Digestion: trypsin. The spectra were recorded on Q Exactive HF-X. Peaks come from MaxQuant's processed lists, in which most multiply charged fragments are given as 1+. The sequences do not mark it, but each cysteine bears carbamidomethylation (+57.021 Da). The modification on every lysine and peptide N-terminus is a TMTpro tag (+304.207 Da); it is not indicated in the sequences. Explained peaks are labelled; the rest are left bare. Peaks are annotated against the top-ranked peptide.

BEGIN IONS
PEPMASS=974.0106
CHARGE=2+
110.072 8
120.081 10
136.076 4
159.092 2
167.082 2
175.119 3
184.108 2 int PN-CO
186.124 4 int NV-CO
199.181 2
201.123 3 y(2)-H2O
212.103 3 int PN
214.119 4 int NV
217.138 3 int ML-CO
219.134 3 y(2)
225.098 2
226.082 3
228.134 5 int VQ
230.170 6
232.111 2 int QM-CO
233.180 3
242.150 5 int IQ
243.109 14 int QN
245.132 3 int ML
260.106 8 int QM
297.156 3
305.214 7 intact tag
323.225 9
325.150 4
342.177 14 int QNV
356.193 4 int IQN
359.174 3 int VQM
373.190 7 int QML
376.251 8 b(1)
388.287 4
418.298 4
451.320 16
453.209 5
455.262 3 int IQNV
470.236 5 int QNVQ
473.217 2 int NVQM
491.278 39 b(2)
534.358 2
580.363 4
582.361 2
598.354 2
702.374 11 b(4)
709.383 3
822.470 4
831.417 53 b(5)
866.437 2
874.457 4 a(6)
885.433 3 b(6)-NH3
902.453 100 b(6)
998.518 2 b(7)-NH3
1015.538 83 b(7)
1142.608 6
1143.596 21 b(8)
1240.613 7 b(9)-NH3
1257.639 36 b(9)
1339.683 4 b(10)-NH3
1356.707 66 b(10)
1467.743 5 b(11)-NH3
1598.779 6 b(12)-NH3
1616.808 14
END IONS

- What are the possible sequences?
  ADPNEAIQNVQMLLS (prob. 0.99)